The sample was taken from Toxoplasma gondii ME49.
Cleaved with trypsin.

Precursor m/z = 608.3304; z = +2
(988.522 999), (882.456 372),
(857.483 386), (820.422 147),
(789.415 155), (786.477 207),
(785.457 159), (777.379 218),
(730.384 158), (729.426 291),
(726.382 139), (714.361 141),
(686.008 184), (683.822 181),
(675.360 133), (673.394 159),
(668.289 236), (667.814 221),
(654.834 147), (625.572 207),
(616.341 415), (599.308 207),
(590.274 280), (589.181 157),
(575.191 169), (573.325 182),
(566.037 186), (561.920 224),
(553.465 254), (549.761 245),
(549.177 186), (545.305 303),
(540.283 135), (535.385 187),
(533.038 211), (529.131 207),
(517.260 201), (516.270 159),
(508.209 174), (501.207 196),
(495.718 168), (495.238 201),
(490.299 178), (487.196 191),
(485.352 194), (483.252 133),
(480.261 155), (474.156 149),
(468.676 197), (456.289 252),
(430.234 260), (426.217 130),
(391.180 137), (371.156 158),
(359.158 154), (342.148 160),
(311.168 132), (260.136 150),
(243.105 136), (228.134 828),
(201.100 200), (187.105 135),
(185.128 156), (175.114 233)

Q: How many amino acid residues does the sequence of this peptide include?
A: Its length is 11 residues.

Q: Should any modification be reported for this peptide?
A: Modifications to report: none.

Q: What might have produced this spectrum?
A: VQMQLADALAR
Estimated confidence: 99%

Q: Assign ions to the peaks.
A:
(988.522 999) [y9+], (882.456 372) [?],
(857.483 386) [y8+], (820.422 147) [?],
(789.415 155) [?], (786.477 207) [?],
(785.457 159) [?], (777.379 218) [?],
(730.384 158) [?], (729.426 291) [y7+],
(726.382 139) [?], (714.361 141) [?],
(686.008 184) [?], (683.822 181) [?],
(675.360 133) [?], (673.394 159) [?],
(668.289 236) [?], (667.814 221) [?],
(654.834 147) [?], (625.572 207) [?],
(616.341 415) [y6+], (599.308 207) [y6-NH3+],
(590.274 280) [?], (589.181 157) [?],
(575.191 169) [?], (573.325 182) [?],
(566.037 186) [?], (561.920 224) [?],
(553.465 254) [?], (549.761 245) [?],
(549.177 186) [?], (545.305 303) [y5+],
(540.283 135) [?], (535.385 187) [?],
(533.038 211) [?], (529.131 207) [?],
(517.260 201) [?], (516.270 159) [?],
(508.209 174) [?], (501.207 196) [?],
(495.718 168) [?], (495.238 201) [?],
(490.299 178) [?], (487.196 191) [?],
(485.352 194) [?], (483.252 133) [?],
(480.261 155) [?], (474.156 149) [?],
(468.676 197) [?], (456.289 252) [?],
(430.234 260) [?], (426.217 130) [?],
(391.180 137) [?], (371.156 158) [?],
(359.158 154) [?], (342.148 160) [b3-NH3+],
(311.168 132) [?], (260.136 150) [?],
(243.105 136) [?], (228.134 828) [b2+],
(201.100 200) [?], (187.105 135) [?],
(185.128 156) [?], (175.114 233) [?]

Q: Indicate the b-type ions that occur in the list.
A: b2.

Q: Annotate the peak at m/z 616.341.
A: Peak m/z 616.341 -> y6+: the last 6 residues (ADALAR), charge 1+.

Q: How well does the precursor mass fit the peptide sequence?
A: With a calculated m/z of 608.3293, the error comes to +1.7 ppm.